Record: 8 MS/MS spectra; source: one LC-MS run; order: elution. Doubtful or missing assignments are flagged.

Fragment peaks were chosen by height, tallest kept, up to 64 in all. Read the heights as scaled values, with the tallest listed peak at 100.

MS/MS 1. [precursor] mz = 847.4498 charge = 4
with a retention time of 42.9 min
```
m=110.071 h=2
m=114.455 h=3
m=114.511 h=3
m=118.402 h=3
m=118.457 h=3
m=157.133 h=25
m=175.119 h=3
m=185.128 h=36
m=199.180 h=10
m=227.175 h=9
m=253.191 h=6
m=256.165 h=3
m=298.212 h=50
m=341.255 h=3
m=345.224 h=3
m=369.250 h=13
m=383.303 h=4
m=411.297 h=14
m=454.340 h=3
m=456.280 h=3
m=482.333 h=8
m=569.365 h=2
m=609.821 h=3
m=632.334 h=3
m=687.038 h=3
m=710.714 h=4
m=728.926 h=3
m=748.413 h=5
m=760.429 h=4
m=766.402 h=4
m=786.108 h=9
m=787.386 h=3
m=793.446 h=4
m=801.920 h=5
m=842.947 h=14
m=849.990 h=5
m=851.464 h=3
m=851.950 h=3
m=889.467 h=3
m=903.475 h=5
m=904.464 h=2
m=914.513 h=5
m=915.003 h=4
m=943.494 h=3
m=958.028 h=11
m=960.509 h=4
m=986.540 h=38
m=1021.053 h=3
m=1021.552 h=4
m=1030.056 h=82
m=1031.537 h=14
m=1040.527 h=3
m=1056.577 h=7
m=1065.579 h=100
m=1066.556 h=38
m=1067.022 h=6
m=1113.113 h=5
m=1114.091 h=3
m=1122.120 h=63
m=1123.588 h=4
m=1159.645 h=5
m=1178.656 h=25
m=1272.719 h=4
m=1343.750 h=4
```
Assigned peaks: Imm-H (110.07) | a2 (157.13) | y1 (175.12) | b2 (185.13) | b3 (298.21) | b12^2 (609.82) | b15^2 (766.40) | b16^2 (801.92) | y16^2 (842.95) | b17^2 (851.46) | y9 (903.48) | y10 (1040.53)
What it could be:
- ALLNFGHTIGHGIEAAVPYGTILHGEAVALGMR at M+1 0.90
Matched intensity: 21%
Protein: 3-dehydroquinate synthase (aroB, B2URF8)
Precursor neutral mass: 3385.770 Da (M+1 peak)

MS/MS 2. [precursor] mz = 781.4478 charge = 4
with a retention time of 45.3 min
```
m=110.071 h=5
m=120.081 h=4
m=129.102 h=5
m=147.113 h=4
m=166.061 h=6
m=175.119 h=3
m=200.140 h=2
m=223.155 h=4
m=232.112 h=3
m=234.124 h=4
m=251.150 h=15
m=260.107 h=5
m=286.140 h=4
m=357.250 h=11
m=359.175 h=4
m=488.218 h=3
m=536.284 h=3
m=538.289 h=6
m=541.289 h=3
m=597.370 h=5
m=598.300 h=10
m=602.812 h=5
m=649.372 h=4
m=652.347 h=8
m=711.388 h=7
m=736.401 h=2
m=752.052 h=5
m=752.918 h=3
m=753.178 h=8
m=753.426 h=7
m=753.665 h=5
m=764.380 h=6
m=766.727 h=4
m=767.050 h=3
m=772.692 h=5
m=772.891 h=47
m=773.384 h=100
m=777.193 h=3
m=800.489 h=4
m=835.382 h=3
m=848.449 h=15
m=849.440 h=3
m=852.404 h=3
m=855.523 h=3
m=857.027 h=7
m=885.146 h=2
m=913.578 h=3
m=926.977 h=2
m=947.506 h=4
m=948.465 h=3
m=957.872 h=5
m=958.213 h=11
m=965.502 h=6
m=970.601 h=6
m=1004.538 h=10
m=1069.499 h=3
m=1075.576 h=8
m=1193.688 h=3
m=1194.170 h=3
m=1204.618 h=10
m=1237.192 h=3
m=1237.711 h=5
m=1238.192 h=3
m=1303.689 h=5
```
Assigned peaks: Imm-H (110.07) | y1-H2O (129.10) | y1 (147.11) | a2 (223.16) | b2 (251.15) | int(GDI) (286.14) | y3 (357.25) | b5 (536.28) | y11^2 (597.37) | b6 (649.37) | b7 (736.40) | y14^2 (800.49) | b8-H2O (849.44) | y8 (855.52) | y15^2 (857.03) | y16^2 (913.58) | y26^3 (957.87) | y26^3 iso1 (958.21) | y17^2 (970.60) | b18-H2O^2 (1004.54) | b10 (1069.50) | y21^2 (1193.69) | y22^2 (1237.19)
What it could be:
- LHGDILSMDSLNIILRHPQLGQISLPLK at M+1 0.90
Matched intensity: 27%
Protein: Uncharacterized protein (Amuc_1988, B2UNT3)
Precursor neutral mass: 3121.762 Da (M+1 peak)

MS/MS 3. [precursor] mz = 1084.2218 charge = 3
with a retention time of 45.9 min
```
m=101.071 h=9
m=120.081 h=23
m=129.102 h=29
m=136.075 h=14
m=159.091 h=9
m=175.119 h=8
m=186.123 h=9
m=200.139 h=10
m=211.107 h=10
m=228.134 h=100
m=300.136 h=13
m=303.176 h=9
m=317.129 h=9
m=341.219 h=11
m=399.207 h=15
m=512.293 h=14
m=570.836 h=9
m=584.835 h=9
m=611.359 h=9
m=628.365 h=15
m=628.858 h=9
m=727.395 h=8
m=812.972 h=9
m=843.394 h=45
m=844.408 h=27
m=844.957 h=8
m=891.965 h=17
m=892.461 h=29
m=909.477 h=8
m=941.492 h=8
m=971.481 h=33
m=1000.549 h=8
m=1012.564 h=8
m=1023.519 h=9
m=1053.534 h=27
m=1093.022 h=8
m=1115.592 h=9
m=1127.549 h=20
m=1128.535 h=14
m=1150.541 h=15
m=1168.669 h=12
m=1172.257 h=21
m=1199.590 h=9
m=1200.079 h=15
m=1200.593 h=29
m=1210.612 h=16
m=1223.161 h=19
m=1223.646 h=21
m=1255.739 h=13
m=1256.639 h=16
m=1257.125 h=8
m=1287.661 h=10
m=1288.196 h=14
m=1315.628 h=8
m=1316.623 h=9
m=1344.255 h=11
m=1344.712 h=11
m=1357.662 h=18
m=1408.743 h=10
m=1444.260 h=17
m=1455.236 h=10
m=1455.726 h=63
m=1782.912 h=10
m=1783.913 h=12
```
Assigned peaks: Imm-F (120.08) | y1 (175.12) | a2 (200.14) | b2-NH3 (211.11) | b2 (228.13) | int(PVC) (300.14) | b3 (341.22) | int(PVCV) (399.21) | int(PVCVL) (512.29) | int(PVCVLV) (611.36) | y8 (843.39) | y16^2 (891.97) | y16^2 iso1 (892.46) | y10 (1053.53) | y20^2 (1093.02) | y21^2 (1150.54) | y22^2 (1200.08) | y11 (1200.59) | y12 (1315.63) | y12 iso1 (1316.62) | y25^2 (1357.66) | y27^2 (1455.73) | y16 (1782.91) | y16 iso1 (1783.91)
What it could be:
- LNIPVCVLVDTN[Deamidated]ADPKEIDFPIPGNDDAVR 0.90
Precursor mass error: +6.4 ppm
Matched intensity: 50%
Protein: Small ribosomal subunit protein uS2 (rpsB, B2UPX6)
Precursor neutral mass: 3249.644 Da

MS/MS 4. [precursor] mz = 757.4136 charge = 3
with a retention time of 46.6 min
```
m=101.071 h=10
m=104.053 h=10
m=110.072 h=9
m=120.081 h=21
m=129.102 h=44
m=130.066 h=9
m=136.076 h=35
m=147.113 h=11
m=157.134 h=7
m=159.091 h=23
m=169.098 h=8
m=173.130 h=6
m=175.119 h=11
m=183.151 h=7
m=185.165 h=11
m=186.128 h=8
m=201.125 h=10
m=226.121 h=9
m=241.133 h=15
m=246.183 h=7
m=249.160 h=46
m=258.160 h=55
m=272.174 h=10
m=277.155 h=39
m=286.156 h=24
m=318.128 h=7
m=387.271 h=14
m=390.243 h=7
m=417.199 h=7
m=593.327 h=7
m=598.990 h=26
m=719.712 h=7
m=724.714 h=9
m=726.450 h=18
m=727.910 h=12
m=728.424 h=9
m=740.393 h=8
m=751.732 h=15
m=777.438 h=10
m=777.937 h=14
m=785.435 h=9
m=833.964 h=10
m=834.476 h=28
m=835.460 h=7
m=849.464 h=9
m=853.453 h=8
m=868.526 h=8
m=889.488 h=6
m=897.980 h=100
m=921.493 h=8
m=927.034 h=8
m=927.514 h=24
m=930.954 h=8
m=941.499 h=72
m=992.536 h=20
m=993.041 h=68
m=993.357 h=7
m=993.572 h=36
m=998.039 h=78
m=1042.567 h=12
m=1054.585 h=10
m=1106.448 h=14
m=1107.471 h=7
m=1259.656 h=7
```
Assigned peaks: Imm-M (104.05) | y1-H2O (129.10) | y1 (147.11) | Imm-W (159.09) | int(PGA) (226.12) | y2 (246.18) | a2 (258.16) | b2 (286.16) | b3 (417.20) | y8 (726.45) | parent-NH3^3 (751.73) | y15^2 (777.94) | y16^2 (834.48) | y17^2 (927.51) | y18^2 (993.04) | y19^2 (1042.57)
What it could be:
- WVMWLN[Deamidated]TDDRLLPGALAAVK 0.70
- WVMWLNTDDRLLPGALAAVK at M+1 0.15
Protein: Glycosyl transferase family 2 (Amuc_1581, B2ULL4)
Precursor neutral mass: 2269.219 Da

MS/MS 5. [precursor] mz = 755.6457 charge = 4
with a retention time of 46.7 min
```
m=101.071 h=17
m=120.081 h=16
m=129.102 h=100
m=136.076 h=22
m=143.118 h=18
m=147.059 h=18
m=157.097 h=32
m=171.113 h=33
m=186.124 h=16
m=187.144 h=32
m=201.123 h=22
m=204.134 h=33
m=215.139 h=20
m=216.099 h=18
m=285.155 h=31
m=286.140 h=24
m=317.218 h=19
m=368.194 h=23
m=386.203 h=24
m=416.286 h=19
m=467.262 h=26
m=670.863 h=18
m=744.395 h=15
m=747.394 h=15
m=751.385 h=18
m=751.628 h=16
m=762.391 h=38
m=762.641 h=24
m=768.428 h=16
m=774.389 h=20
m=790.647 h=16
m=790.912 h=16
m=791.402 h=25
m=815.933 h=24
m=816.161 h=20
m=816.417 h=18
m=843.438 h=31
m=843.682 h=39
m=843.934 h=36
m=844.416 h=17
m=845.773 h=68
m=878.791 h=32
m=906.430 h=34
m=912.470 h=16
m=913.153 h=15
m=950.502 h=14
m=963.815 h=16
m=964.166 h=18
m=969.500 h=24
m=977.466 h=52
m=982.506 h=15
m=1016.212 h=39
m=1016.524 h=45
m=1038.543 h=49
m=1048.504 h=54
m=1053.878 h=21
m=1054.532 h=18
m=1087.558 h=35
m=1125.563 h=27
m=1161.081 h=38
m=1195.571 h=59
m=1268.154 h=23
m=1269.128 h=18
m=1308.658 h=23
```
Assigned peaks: Imm-F (120.08) | y1-H2O (129.10) | a2 (143.12) | b2 (171.11) | y2-H2O (186.12) | int(TI-CO) (187.14) | int(TV) (201.12) | y2 (204.13) | int(TI) (215.14) | int(NT) (216.10) | b3 (285.16) | y3 (317.22) | b4-H2O (368.19) | b4 (386.20) | y4 (416.29) | b5-H2O (467.26) | y14^2 (747.39) | parent-NH3^4 (751.39) | y21^3 (774.39) | y7 (791.40) | y23^3 (845.77) | y24^3 (878.79) | y8 (906.43) | y25^3 (912.47) | y26^3 (950.50) | y27^3 (969.50) | y9 (977.47) | y19^2 (1038.54) | y10 (1048.50) | y20^2 (1125.56) | y21^2 (1161.08) | y11 (1195.57) | y23^2 (1268.15) | y12 (1308.66)
What it could be:
- LGNTVTIAC[Propionamide]PDKELGKLFAADMEDVLGK 0.90
Precursor mass error: +4.3 ppm
Matched intensity: 60%
Protein: Beta-hexosaminidase Amuc_2136 (Amuc_2136, B2UPR7)
Precursor neutral mass: 3018.554 Da

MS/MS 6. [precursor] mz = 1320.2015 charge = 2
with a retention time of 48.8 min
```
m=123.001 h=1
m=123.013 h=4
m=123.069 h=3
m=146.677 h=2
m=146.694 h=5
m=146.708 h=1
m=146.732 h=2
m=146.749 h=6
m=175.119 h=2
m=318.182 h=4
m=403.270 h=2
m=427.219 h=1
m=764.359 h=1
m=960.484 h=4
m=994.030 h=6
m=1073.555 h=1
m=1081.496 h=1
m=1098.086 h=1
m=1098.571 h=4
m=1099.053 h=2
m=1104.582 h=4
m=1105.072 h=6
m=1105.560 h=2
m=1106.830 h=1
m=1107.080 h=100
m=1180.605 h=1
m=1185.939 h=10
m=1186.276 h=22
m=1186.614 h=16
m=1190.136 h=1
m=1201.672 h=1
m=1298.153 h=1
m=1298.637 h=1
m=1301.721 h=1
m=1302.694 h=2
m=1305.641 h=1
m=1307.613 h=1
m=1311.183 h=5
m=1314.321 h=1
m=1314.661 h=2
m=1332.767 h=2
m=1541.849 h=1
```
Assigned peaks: b3 (318.18) | y6 (764.36) | y8 (960.48) | y9 (1073.56) | y20^2 (1104.58) | y22-H2O^2 (1180.61) | y10 (1201.67) | parent-NH3^2 (1311.18)
What it could be:
- FLGLPETGGGFYVVKLPVYGSFYK at M+1 0.90
Matched intensity: 9%
Protein: Trypsin-like protein serine protease typically periplasmic contain C-terminal PDZ domain-like protein (Amuc_0670, B2UPX2)
Precursor neutral mass: 2638.388 Da (M+1 peak)

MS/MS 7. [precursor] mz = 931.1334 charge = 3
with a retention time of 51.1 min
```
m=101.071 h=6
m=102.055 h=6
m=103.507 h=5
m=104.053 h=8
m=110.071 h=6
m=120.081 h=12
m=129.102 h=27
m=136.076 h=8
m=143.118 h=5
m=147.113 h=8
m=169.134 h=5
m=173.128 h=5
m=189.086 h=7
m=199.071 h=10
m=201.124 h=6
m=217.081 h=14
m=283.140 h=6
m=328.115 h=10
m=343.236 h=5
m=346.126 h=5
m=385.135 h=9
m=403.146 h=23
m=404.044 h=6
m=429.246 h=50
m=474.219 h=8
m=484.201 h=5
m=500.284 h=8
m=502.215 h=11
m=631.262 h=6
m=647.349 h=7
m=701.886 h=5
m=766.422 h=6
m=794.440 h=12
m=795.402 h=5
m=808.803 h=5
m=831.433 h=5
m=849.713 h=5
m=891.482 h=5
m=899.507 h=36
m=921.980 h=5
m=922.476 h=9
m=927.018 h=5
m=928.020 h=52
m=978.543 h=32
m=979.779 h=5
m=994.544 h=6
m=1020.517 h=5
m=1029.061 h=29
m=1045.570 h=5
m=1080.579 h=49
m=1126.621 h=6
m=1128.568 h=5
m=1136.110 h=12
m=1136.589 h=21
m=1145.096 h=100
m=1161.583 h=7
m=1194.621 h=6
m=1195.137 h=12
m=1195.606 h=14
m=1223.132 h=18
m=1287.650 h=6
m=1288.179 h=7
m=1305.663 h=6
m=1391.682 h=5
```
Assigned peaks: Imm-Q (101.07) | Imm-E (102.06) | Imm-F (120.08) | int(LS-CO) (173.13) | a2 (189.09) | b2-H2O (199.07) | int(LS) (201.12) | b2 (217.08) | b3-H2O (328.12) | b3 (346.13) | b4-H2O (385.14) | b4 (403.15) | a5 (474.22) | b5-H2O (484.20) | b5 (502.22) | b6 (631.26) | y14^2 (701.89) | y16^2 (794.44) | y18^2 (899.51) | y19^2 (928.02) | y20^2 (978.54) | y21^2 (1029.06) | y22^2 (1080.58) | y23-NH3^2 (1136.59) | y23^2 (1145.10) | y24^2 (1194.62) | y25^2 (1223.13) | y26^2 (1287.65)
What it could be:
- DTEGVECTTGPLGQGIANAVGFALSARR at M+1 0.90
Matched intensity: 63%
Protein: Transketolase (Amuc_0530, B2UNZ8)
Precursor neutral mass: 2790.378 Da (M+1 peak)

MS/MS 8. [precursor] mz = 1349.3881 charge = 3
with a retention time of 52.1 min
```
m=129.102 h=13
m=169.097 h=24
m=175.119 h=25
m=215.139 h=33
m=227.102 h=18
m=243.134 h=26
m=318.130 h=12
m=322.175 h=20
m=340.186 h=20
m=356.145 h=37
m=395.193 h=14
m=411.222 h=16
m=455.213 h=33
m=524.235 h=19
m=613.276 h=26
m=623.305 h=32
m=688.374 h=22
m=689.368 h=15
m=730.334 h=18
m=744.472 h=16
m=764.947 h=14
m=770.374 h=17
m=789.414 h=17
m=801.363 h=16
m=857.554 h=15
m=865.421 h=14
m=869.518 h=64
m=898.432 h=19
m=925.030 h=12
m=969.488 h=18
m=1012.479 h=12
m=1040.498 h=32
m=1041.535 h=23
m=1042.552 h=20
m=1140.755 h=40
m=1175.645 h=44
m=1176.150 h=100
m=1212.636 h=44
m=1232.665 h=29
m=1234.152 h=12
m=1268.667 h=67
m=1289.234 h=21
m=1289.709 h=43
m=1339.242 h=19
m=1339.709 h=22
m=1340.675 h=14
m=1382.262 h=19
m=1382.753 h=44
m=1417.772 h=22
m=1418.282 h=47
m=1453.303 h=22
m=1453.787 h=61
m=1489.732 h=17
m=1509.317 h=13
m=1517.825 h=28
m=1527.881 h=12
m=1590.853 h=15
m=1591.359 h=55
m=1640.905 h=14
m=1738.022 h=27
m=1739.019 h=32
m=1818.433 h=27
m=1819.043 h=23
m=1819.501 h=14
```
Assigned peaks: int(PA) (169.10) | y1 (175.12) | a2 (215.14) | int(PE) (227.10) | b2 (243.13) | b3-H2O (322.18) | b3 (340.19) | int(PEE) (356.15) | int(PAPE) (395.19) | b4 (411.22) | int(PEEV) (455.21) | int(PAPEE) (524.24) | int(PGQMAQ) (613.28) | int(PAPEEV) (623.31) | y6 (744.47) | y7 (857.55) | b8 (865.42) | y16^2 (869.52) | y17-NH3^2 (925.03) | b9 (1012.48) | y10 (1140.76) | y22^2 (1175.65) | y22^2 iso1 (1176.15) | y36^3 (1268.67) | y24^2 (1289.71) | y25^2 (1339.24) | y26^2 (1382.75) | y27^2 (1418.28) | y28^2 (1453.79) | y29-NH3^2 (1509.32) | y29^2 (1517.83) | y14 (1527.88) | y30^2 (1591.36) | y31^2 (1640.91) | y16 (1738.02) | y16 iso1 (1739.02) | y34^2 (1818.43)
What it could be:
- ELPAPEEVFQAASVIN[Deamidated]PGQMAQPINTGDGILLTQLVKR 0.50
- ELPAPEEVFQAASVINPGQ[Deamidated]MAQPINTGDGILLTQLVKR 0.15
- ELPAPEEVFQAASVINPGQMAQ[Deamidated]PINTGDGILLTQLVKR 0.15
Protein: Uncharacterized protein (Amuc_1599, B2ULN2)
Precursor neutral mass: 4045.142 Da

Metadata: Sample from Akkermansia muciniphila ATCC BAA-835. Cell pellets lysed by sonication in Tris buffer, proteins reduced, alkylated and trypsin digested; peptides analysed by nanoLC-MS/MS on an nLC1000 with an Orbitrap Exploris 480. The sample: strain: MucT (ATCC BAA-835); material: cells; medium: basal medium; treatment: vehicle control; time: 12 h. Proteins were subjected to digestion with trypsin. Instrument and fragmentation method: Orbitrap Exploris 480, HCD.